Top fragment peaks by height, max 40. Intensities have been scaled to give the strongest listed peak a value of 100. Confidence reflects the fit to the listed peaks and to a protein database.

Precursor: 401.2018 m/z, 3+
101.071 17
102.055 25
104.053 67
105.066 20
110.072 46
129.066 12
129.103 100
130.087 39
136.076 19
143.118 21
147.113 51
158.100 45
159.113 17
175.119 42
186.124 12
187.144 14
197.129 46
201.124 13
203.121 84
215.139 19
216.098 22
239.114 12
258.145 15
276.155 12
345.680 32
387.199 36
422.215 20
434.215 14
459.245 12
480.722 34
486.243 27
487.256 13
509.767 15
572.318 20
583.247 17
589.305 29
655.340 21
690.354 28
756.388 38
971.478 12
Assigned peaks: {"y1 +K": 147.11, "y2 +E": 276.16, "y5 +HEI": 655.34, "y6 +T": 756.39, "y8 +SQ": 971.48, "y8^2+": 486.24, "y1-H2O": 129.10, "y1-NH3": 130.09, "y2-H2O": 258.15, "y7-NH3^2+": 434.22, "a2": 203.12, "imm(Q)": 101.07, "imm(E)": 102.06, "imm(M)": 104.05, "imm(H)": 110.07}
Interpretation: MVSQTHEIEK
Estimated probability: 99%
Mods: none
Elemental formula: C50H84N14O18S
Precursor mass error: +2.2 ppm
Explained intensity: 50%
Cleavages seen: 5 of 9
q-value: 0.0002
From protein: WASH complex subunit 2-like (LOC116293910, A0A6P8HXF4)
Stretches of unproven order: M1-V2, S3-Q4, H6-I8

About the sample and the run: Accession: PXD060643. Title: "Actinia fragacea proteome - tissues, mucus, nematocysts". Organism: Actinia fragacea. Sample details: extract: SDT buffer protein extract, trypsin digest. The proteins underwent trypsin digestion. The measurements used Q Exactive HF as the mass spectrometer and HCD for fragmentation.